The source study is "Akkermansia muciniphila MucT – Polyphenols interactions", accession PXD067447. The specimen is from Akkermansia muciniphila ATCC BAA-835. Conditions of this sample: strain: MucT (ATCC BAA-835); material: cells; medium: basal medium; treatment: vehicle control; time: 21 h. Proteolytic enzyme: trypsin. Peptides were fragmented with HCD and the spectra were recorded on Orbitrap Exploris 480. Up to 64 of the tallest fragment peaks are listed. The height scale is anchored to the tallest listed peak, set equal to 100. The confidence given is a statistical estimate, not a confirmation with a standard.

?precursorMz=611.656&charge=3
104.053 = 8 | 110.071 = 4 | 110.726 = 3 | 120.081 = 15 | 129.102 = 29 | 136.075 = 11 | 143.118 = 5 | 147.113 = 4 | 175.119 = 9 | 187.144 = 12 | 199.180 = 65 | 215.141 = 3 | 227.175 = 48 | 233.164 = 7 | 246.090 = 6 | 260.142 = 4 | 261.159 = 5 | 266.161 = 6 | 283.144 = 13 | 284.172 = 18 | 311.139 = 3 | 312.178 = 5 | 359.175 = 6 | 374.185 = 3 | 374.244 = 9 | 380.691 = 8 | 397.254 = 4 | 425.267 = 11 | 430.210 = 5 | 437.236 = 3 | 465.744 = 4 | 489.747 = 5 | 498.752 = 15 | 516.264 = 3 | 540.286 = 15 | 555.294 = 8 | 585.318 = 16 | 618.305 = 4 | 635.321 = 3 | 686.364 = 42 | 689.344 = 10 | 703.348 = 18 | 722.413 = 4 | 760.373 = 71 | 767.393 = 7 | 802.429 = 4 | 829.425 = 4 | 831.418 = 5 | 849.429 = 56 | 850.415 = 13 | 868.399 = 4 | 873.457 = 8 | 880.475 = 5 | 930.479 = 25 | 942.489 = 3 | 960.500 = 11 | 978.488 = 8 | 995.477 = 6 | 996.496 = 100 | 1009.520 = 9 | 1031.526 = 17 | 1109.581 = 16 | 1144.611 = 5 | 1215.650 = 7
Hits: {"MKNMIALTGIGYDIHR": "99%"}
Calculated monoisotopic mass: 1831.9437 Da
Matched intensity: 33%
Backbone bonds with an ion: 13 of 15
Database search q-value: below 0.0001
Stretches of unproven order: M1-K2, M4-I5
Explained peaks: [(760.373, "y6"), (930.479, "y8"), (703.348, "y5"), (1031.526, "y9"), (540.286, "y4"), (136.075, "Y immonium"), (960.500, "b9"), (425.267, "y3"), (689.344, "b6"), (175.119, "y1"), (380.691, "y6(2+)"), (873.457, "y7"), (104.053, "M immonium"), (1215.650, "y11"), (359.175, "int NMI"), (1144.611, "y10"), (312.178, "y2"), (430.210, "int NMIA"), (260.142, "b2"), (802.429, "b7"), (618.305, "b5"), (465.744, "y8(2+)"), (110.071, "H immonium"), (516.264, "y9(2+)"), (942.489, "b9-H2O"), (437.236, "y7(2+)"), (374.185, "b3")]
Looks chimeric with: ILFYTGMIHK (2+, m/z 611.84): y1 147.113, b2 227.175, y2 284.172, b3 374.244, y3 397.254, y5 585.318, y6 686.364, y7 849.429, y8 996.496, y9 1109.581